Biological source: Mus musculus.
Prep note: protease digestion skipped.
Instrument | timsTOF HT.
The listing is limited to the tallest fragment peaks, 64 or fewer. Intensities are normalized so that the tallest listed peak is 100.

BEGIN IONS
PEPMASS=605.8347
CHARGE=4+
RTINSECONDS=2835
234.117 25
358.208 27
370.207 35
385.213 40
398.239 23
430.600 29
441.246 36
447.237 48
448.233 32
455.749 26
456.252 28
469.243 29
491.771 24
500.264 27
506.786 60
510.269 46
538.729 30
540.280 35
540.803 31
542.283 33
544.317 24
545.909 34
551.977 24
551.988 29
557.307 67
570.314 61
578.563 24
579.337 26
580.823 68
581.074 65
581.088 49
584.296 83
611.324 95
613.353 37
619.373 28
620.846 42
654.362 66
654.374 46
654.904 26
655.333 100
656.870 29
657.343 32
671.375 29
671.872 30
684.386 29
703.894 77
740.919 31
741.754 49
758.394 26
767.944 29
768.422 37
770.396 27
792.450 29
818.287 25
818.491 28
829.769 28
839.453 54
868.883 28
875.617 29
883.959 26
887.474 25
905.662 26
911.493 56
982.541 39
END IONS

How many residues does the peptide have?
Peptide length = 24 residues.

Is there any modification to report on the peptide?
No modifications to list.

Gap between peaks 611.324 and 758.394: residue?
Between the peaks lies a gap of 147.070, matching phenylalanine (F), for which the residue mass is 147.068.

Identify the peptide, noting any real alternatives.
TPAAQAAFQKVVAGVAAALAHKYH
Conf.: secure, 99%

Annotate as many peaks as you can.
447.237 [y3+], 584.296 [y4+], 655.333 [y5+], 768.422 [y6+], 839.453 [y7+], 455.749 [y8++], 540.803 [y10++], 654.362 [y13++], 703.894 [y14++], 767.944 [y15++], 469.243 [b5+], 540.280 [b6+], 611.324 [b7+], 758.394 [b8+], 557.307 [b11++], 441.246 [a5+], 500.264 [internal-AHKY], 510.269 [internal-PAAQAA], 456.252 [y8++ 13C]

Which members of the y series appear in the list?
y3, y4, y5, y6, y7, y8, y10, y13, y14 and y15.

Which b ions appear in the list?
b5, b6, b7, b8 and b11.